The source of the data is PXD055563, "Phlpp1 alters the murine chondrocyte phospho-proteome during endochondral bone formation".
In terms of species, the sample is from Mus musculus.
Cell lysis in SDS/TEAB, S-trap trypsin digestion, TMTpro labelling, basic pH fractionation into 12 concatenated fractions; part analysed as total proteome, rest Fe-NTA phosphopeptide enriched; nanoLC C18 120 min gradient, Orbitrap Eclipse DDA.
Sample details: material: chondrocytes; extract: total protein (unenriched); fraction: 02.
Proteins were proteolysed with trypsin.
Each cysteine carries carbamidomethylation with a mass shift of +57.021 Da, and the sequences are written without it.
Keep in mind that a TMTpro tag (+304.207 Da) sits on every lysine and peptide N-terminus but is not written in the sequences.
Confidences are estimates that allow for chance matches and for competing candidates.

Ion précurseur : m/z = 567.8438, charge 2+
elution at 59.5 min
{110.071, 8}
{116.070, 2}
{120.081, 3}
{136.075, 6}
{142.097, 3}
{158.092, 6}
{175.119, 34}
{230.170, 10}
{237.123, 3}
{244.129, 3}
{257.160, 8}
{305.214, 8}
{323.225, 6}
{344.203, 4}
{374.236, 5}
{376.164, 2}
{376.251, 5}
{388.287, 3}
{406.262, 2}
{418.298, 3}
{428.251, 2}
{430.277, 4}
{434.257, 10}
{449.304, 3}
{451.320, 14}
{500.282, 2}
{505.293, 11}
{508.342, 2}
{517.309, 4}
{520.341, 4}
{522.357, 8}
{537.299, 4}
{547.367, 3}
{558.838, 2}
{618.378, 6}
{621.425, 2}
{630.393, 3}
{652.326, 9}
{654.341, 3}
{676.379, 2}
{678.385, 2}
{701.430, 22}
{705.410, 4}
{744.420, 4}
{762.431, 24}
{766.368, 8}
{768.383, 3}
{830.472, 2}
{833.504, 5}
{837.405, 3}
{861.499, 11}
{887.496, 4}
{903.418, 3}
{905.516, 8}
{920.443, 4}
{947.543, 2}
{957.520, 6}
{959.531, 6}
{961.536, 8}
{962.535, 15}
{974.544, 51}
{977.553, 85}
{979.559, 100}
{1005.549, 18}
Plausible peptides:
1. EALSGVVR	0.99
Modified residues: only the fixed ones | Elemental formula: C43[13C]7H88N12[15N]2O15 | Calculated monoisotopic mass: 1133.6729 Da | Precursor mass error: +0.1 ppm | Share of listed intensity explained: 28% | Backbone bonds with an ion: 7 of 7 | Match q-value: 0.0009 | Protein match: Huntingtin-interacting protein 1-related protein (Hip1r, Q9JKY5) | Protein positions: 557-564 | Protein's organism: Mus musculus | Precursor neutral mass: 1133.673 Da | Order not shown by the fragments: none
Peak assignments: y1 at 175.119 | b5 at 762.431 | y7 at 701.430 | b6 at 861.499 | b2 at 505.293 | b1 at 434.257 | y2-NH3 at 257.160 | cleaved tag at 305.214 | b3 at 618.378 | y1-NH3 at 158.092 | a6 at 833.504 | b5-H2O at 744.420 | b4 at 705.410 | y5 at 517.309 | y4 at 430.277 | int SGV at 244.129 | y6 at 630.393 | y5-NH3 at 500.282 | a1 at 406.262 | precursor-H2O++ at 558.838